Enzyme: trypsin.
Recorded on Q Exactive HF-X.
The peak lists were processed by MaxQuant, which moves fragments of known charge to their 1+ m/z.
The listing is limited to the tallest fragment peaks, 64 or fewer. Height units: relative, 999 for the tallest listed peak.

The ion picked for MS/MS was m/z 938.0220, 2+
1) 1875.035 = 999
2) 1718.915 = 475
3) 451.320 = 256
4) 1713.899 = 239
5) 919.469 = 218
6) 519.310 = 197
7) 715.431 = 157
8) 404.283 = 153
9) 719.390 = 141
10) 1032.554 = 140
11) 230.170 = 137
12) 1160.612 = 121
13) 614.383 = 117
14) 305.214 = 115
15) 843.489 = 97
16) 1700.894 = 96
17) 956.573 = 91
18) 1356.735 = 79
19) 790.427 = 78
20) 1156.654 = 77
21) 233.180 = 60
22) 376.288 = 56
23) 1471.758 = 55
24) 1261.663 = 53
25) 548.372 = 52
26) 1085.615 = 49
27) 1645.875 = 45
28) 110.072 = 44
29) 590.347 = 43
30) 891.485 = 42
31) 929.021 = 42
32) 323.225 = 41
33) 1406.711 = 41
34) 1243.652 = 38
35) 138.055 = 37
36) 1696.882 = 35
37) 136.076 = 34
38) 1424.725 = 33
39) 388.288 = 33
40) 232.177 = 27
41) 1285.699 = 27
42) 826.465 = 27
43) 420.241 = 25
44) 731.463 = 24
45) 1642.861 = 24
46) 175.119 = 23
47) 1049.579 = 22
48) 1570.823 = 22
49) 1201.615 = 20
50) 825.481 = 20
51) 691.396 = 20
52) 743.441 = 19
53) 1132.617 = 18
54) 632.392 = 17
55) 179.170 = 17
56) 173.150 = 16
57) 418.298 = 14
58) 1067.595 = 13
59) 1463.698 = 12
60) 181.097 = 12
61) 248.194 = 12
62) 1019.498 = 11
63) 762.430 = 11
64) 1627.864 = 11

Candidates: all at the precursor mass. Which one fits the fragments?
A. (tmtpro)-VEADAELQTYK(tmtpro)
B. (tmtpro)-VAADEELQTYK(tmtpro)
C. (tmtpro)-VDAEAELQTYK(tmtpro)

Option C. Ion matches (b and y): 16 for A, 14 for B and 20 for C.

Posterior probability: 99%
Matched peaks: y1 (451.320), y2 (614.383), y3 (715.431), y4 (843.489), y5 (956.573), y6 (1085.615), y7 (1156.654), y8 (1285.699), y9 (1356.735), y10 (1471.758), b1 (404.283), b2 (519.310), b3 (590.347), b4 (719.390), b5 (790.427), b6 (919.469), b7 (1032.554), b8 (1160.612), b9 (1261.663), b10 (1424.725), y4-H2O (825.481), y4-NH3 (826.465), b9-H2O (1243.652), b10-H2O (1406.711), a1 (376.288), a4 (691.396), a5 (762.430), a8 (1132.617), p-H2O^2+ (929.021), p (1875.035), immonium Y (136.076), intact tag (305.214)